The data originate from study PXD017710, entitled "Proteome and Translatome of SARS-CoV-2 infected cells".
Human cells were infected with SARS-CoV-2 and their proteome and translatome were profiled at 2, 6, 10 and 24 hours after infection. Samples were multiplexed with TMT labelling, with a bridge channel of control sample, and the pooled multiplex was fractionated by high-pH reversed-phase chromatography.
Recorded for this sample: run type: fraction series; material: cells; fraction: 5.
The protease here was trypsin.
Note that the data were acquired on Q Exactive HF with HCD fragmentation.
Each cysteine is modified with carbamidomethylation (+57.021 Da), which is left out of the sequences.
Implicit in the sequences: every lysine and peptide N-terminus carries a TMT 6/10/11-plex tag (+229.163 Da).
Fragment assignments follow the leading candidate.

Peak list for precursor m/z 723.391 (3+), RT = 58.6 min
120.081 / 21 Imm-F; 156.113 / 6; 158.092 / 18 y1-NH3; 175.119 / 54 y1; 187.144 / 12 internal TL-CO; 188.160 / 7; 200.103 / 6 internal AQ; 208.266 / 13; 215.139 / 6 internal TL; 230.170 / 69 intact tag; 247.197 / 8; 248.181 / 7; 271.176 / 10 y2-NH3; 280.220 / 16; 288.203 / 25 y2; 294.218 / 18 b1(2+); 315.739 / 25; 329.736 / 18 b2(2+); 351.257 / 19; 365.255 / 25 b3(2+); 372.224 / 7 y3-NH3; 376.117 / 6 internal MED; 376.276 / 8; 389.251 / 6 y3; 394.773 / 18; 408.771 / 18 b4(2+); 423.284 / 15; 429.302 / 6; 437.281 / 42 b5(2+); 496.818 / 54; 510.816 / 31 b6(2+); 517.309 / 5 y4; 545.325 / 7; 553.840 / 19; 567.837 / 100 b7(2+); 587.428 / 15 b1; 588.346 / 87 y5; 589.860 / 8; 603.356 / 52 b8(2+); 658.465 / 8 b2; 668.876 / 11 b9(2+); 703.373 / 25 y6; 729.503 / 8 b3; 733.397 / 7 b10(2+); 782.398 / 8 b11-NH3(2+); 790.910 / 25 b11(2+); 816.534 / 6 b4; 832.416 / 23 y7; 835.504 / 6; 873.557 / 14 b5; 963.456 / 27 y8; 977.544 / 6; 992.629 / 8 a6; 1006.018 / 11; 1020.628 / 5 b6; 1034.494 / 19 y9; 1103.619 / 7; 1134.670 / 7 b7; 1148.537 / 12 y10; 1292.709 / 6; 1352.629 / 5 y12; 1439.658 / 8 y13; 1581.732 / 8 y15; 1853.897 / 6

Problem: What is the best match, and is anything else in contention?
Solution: KAASGFNAMEDAQTLR - 99%

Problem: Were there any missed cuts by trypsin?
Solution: Missed after K1; count 1.

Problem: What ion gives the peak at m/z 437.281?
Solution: m/z 437.281: b5(2+), the first 5 residues (KAASG), charge 2+.